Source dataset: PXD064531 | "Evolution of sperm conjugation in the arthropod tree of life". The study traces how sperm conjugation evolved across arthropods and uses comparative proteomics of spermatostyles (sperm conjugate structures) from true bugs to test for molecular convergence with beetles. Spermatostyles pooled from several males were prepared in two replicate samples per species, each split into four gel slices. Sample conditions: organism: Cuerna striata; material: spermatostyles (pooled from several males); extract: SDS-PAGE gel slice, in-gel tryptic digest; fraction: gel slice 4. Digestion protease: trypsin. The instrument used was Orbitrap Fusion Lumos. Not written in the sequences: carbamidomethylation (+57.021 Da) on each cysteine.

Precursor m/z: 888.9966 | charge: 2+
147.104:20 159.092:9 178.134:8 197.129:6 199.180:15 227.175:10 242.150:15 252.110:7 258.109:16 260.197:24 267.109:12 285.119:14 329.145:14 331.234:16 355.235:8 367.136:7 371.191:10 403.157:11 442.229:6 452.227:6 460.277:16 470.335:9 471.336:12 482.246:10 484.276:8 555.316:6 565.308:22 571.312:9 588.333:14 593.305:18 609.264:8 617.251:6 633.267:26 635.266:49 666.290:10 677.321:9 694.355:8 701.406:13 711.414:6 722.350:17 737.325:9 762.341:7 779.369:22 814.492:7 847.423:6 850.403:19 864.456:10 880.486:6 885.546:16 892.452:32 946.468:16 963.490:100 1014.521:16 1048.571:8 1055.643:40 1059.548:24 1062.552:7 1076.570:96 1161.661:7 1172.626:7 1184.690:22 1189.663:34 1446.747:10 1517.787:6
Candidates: {"ILDNHEGLALIQEAIK": 0.99}
Elemental formula: C79H133N21O25
Explained intensity: 74%
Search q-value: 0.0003
Measured neutral mass: 1775.979 Da
Cleavage: one end was not made by the enzyme
Fragment annotation: 260.197 = y2; 331.234 = y3; 460.277 = y4; 588.333 = y5; 701.406 = y6; 814.492 = y7; 885.546 = y8; 1055.643 = y10; 1184.690 = y11; 227.175 = b2; 593.305 = b5; 722.350 = b6; 779.369 = b7; 892.452 = b8; 963.490 = b9; 482.246 = b9(2+); 1076.570 = b10; 1189.663 = b11; 1446.747 = b13; 1517.787 = b14; 571.312 = y5-NH3; 762.341 = b7-NH3; 946.468 = b9-NH3; 1059.548 = b10-NH3; 1172.626 = b11-NH3; 199.180 = a2; 565.308 = a5; 694.355 = a6; 864.456 = a8; 1048.571 = a10; 1161.661 = a11; 880.486 = precursor-NH3(2+); 242.150 = IQ internal; 252.110 = NH internal; 258.109 = QE internal; 267.109 = HE internal; 329.145 = QEA internal; 355.235 = LIQ internal; 367.136 = DNH internal; 371.191 = IQE internal; 442.229 = IQEA internal; 484.276 = LIQE internal